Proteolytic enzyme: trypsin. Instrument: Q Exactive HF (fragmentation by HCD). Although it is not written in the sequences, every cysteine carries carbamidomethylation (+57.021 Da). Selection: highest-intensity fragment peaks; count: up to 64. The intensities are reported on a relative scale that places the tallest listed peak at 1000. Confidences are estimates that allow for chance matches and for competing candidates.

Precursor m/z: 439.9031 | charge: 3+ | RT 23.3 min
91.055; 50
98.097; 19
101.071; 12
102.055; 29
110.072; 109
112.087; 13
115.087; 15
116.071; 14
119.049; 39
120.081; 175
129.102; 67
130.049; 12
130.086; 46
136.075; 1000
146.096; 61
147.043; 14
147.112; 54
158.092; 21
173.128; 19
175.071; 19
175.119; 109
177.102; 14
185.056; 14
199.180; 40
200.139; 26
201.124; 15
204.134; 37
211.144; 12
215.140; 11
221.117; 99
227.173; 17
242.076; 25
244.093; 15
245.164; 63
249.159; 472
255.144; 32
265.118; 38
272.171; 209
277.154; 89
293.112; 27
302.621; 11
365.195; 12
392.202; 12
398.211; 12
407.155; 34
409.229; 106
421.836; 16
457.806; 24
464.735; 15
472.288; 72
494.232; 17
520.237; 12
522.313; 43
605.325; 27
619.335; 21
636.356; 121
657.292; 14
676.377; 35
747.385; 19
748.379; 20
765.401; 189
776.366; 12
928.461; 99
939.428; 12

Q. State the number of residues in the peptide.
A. It has 10 residues.

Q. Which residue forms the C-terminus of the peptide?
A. R (arginine).

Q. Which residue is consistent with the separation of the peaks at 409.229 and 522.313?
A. Spacing 113.084 -> leucine or isoleucine (L/I), residue mass 113.084.

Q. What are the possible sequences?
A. YILYENIHPR - 0.99

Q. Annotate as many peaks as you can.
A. [(102.055, "E immonium"), (110.072, "H immonium"), (112.087, "R-NH3 immonium"), (136.075, "Y immonium"), (158.092, "y1-NH3"), (175.119, "y1"), (199.180, "internal IL-CO"), (227.173, "internal IL"), (244.093, "internal EN"), (249.159, "a2"), (255.144, "y2-NH3"), (265.118, "internal YE-CO"), (272.171, "y2"), (277.154, "b2"), (293.112, "internal YE"), (365.195, "internal NIH"), (392.202, "y3-NH3"), (407.155, "internal YEN"), (409.229, "y3"), (464.735, "y7^2"), (494.232, "internal ENIH"), (520.237, "internal LYEN"), (522.313, "y4"), (619.335, "y5-NH3"), (636.356, "y5"), (747.385, "y6-H2O"), (765.401, "y6"), (928.461, "y7")]

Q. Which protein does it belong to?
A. T-complex protein 1 subunit zeta (PF3D7_0608700, C6KST5), residues 108 to 117.

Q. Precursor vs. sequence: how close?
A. We calculate m/z 439.9032, so the error is -0.2 ppm.

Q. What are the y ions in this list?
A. y1, y2, y3, y4, y5, y6 and y7.